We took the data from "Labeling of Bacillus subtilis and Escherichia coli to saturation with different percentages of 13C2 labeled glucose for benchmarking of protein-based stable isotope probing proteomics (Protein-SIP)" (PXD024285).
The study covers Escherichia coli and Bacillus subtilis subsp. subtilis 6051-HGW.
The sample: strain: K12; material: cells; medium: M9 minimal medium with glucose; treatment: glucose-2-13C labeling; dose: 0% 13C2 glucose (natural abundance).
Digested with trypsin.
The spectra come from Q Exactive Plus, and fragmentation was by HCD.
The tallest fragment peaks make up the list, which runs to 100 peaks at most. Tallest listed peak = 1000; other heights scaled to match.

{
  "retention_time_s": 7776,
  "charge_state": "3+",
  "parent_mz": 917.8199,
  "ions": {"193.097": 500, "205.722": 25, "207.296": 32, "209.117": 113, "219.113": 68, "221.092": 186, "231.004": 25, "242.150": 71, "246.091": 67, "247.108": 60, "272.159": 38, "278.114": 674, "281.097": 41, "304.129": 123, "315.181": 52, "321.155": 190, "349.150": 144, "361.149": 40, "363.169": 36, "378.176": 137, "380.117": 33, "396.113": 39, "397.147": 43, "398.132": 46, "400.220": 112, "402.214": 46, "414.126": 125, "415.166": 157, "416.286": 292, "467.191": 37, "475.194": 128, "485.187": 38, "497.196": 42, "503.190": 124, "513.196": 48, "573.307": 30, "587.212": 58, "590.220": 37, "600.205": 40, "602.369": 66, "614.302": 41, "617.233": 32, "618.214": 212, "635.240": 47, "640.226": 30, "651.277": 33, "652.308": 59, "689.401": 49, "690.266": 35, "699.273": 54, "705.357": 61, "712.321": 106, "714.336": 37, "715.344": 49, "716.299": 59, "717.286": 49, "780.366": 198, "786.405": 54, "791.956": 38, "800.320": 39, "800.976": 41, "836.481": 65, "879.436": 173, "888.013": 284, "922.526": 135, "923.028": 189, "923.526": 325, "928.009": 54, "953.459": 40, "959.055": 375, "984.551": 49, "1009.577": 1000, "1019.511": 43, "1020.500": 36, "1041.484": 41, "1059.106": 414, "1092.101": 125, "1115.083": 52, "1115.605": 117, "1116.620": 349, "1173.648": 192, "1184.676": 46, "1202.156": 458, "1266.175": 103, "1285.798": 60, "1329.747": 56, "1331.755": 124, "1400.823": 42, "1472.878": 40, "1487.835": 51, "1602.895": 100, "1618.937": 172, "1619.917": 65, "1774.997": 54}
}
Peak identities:
m/z 416.286: y4
m/z 602.369: y5 +W
m/z 689.401: y6 +S
m/z 1285.798: y11
m/z 1400.823: y12 +D
m/z 1618.937: y14 +FA
m/z 1774.997: y16 +GV
m/z 888.013: y16^2
m/z 923.526: y17^2 +A
m/z 959.055: y18^2 +A
m/z 1009.577: y19^2 +T
m/z 1059.106: y20^2 +V
m/z 1116.620: y21^2 +D
m/z 1173.648: y22^2 +N
m/z 1202.156: y23^2 +G
m/z 1266.175: y25^2 +GA
m/z 221.092: b2 +GY
m/z 278.114: b3 +G
m/z 349.150: b4 +A
m/z 635.240: b7 +GND
m/z 800.976: y14-H2O^2
m/z 503.190: b6-NH3
m/z 617.233: b7-H2O
m/z 618.214: b7-NH3
m/z 716.299: b8-H2O
m/z 717.286: b8-NH3
m/z 193.097: a2
m/z 321.155: a4
m/z 219.113: FA internal
m/z 272.159: VTA internal
m/z 315.181: WK internal
m/z 402.214: SWK internal
Match: GYGAGNDVTAAGVFADLLRTLSWKLGV [99%]
Modifications: none
Theoretical neutral mass: 2750.4392 Da
Matched intensity: 61%
Cleavages seen: 16 of 26
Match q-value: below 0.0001
Observed mass: 2750.438 Da